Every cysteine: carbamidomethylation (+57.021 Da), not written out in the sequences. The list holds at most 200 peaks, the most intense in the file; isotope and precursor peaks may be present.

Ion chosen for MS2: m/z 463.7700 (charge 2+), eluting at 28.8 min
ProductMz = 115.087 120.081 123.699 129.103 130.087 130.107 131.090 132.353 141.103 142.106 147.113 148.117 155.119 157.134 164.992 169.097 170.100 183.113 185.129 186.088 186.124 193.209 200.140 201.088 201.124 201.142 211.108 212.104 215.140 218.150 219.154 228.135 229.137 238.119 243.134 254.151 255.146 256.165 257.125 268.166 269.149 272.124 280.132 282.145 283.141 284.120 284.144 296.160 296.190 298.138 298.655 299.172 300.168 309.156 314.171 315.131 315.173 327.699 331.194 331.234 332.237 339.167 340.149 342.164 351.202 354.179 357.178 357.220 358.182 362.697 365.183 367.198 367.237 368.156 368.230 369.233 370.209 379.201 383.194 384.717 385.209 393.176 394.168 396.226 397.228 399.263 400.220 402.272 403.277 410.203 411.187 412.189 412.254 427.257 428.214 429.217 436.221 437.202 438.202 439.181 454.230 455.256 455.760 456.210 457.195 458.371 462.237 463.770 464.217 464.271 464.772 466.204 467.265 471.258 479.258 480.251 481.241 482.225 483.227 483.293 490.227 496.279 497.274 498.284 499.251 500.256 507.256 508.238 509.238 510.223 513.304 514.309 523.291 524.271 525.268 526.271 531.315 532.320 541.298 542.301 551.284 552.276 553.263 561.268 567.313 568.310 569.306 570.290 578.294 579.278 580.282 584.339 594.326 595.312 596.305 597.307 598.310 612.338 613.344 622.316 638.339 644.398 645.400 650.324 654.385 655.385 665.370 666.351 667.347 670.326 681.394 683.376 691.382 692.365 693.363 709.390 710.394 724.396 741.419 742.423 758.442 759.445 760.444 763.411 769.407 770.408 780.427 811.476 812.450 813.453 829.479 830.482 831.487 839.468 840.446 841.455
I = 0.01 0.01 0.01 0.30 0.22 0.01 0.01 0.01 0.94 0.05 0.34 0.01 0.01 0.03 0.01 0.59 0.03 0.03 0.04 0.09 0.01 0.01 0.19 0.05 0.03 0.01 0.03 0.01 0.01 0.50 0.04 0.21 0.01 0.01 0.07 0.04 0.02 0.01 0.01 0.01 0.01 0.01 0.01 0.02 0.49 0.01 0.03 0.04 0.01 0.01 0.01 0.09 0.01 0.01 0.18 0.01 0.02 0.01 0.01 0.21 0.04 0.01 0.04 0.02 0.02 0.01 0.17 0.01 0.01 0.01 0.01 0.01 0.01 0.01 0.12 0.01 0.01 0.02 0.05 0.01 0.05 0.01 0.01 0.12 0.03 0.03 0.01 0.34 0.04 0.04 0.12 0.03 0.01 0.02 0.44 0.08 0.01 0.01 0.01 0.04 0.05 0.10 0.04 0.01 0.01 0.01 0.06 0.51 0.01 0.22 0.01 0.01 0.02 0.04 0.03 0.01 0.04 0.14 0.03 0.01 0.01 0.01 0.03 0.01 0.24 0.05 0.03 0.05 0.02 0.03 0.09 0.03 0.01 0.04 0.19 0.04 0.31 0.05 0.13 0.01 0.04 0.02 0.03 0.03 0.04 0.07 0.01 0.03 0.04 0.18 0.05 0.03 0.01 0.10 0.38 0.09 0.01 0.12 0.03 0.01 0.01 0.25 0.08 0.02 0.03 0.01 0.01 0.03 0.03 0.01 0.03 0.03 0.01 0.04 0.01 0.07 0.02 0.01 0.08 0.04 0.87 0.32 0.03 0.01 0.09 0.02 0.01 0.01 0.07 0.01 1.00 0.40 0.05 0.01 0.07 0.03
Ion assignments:
ion	m/z
y1-H2O+	129.103
y1-NH3+	130.087
y1-H2O+ isotope	130.107
y1-NH3+ isotope	131.090
a2+	141.103
a2+ isotope	142.106
y1+	147.113
y1+ isotope	148.117
internal AI-CO	157.134
b2+	169.097
b2+ isotope	170.100
internal AI	185.129
internal AN	186.088
y2-H2O+	200.140
internal EA	201.088
y2-NH3+	201.124
y2-H2O+ isotope	201.142
internal LE-CO	215.140
y2+	218.150
y2+ isotope	219.154
internal NL	228.135
internal NL isotope	229.137
internal LE	243.134
a3+	255.146
internal AIA	256.165
b3+	283.141
b3+ isotope	284.144
internal LEA-H2O	296.160
internal ANL	299.172
internal LEA	314.171
internal LEA isotope	315.173
y3+	331.234
y3+ isotope	332.237
internal NLE-H2O	339.167
internal NLE	357.178
internal NLE isotope	358.182
a4+	368.230
a4+ isotope	369.233
b4-NH3+	379.201
internal EAIA	385.209
b4+	396.226
b4+ isotope	397.228
y4+	402.272
y4+ isotope	403.277
internal LEAI	427.257
internal ANLE	428.214
internal ANLE isotope	429.217
precursor-NH3++	455.256
precursor-NH3++ isotope	455.760
precursor++	463.770
precursor++ isotope	464.271
precursor++ 2nd isotope	464.772
a5+	497.274
b5-H2O+	507.256
b5-NH3+	508.238
b5-NH3+ isotope	509.238
y5-H2O+	513.304
y5-H2O+ isotope	514.309
b5+	525.268
b5+ isotope	526.271
y5+	531.315
y5+ isotope	532.320
a6+	568.310
b6-H2O+	578.294
b6-NH3+	579.278
b6-NH3+ isotope	580.282
b6+	596.305
b6+ isotope	597.307
b6+ 2nd isotope	598.310
y6+	644.398
y6+ isotope	645.400
a7+	681.394
b7-H2O+	691.382
b7-NH3+	692.365
b7-NH3+ isotope	693.363
b7+	709.390
b7+ isotope	710.394
y7-NH3+	741.419
y7-NH3+ isotope	742.423
y7+	758.442
y7+ isotope	759.445
y7+ 2nd isotope	760.444
b8+	780.427
y8-H2O+	811.476
y8-NH3+	812.450
y8-NH3+ isotope	813.453
y8+	829.479
y8+ isotope	830.482
y8+ 2nd isotope	831.487
Best match: PANLEAIAK
Reliability: 0.99
Competing matches: n/a
Elemental formula: C41H71N11O13; Calculated mass: 925.5233 Da; Mass error: +2.3 ppm; Matched intensity: 82%; Cleavages seen: 8 of 8; Protein: Ethylmalonyl-CoA decarboxylase (ECHDC1, Q9NTX5); Observed mass: 925.525 Da; Order not shown by the fragments: none

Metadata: The origin of the sample is Homo sapiens. Note that fragmentation was by HCD.